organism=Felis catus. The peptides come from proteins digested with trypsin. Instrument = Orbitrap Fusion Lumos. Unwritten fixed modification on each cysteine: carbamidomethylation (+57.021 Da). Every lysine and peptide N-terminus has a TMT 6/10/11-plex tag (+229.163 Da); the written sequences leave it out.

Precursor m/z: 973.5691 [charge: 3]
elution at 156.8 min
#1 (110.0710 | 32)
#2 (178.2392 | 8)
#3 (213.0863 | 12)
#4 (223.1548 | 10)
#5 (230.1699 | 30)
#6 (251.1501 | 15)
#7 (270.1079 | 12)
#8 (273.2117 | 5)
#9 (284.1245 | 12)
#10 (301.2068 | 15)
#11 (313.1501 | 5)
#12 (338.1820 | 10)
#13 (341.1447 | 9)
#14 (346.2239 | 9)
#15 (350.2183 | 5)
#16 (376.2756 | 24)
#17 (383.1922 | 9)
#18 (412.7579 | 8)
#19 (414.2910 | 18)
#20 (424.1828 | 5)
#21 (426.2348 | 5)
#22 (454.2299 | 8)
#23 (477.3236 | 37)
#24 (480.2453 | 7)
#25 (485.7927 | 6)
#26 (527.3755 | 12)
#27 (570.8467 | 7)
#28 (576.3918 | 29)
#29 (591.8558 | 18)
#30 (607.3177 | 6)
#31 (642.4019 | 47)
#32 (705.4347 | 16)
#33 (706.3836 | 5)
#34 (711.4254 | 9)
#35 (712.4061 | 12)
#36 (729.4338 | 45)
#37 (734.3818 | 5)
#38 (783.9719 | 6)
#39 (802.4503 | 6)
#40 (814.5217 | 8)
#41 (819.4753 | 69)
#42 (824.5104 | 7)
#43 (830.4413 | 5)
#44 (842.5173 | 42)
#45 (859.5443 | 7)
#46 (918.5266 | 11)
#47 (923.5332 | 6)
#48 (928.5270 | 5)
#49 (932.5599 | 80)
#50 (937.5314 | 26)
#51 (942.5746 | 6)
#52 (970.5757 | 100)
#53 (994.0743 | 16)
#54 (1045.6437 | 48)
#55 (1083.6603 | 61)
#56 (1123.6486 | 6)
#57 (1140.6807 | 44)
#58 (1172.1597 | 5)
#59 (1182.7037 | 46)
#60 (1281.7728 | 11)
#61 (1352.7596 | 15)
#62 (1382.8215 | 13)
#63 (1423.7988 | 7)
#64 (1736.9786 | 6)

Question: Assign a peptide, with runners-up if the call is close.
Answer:
1. ALLDSLQLGPDALTVHLINEVTK, 99%

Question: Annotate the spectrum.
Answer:
110.0710  imm H
213.0863  internal PD
223.1548  internal HL-CO
230.1699  whole tag
251.1501  internal HL
270.1079  internal GPD
273.2117  a1
284.1245  internal PDA
301.2068  b1
338.1820  internal TVH
341.1447  internal GPDA
350.2183  internal VHL
376.2756  y1
383.1922  internal LGPD
414.2910  b2
477.3236  y2
527.3755  b3
576.3918  y3
591.8558  y8++
642.4019  b4
705.4347  y4
711.4254  b5-H2O
729.4338  b5
783.9719  y12++
802.4503  y5-NH3
814.5217  a6
819.4753  y5
824.5104  b6-H2O
842.5173  b6
918.5266  y15++
928.5270  b16-H2O++
932.5599  y6
937.5314  b16++
970.5757  b7
994.0743  b17++
1045.6437  y7
1083.6603  b8
1123.6486  b9-NH3
1140.6807  b9
1172.1597  b20++
1182.7037  y8
1281.7728  y9
1352.7596  b11
1382.8215  y10
1423.7988  b12

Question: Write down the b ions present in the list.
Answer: b1, b2, b3, b4, b5, b6, b7, b8, b9, b11, b12, b16, b17 and b20.

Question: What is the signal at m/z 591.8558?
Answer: At m/z 591.8558: y8++, corresponding to the last 8 residues (HLINEVTK), charge 2+.

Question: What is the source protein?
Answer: Glucosidase II alpha subunit (GANAB, A0ABI8ARR4), residues 62 to 84.

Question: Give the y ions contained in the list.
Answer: y1, y2, y3, y4, y5, y6, y7, y8, y9, y10, y12 and y15.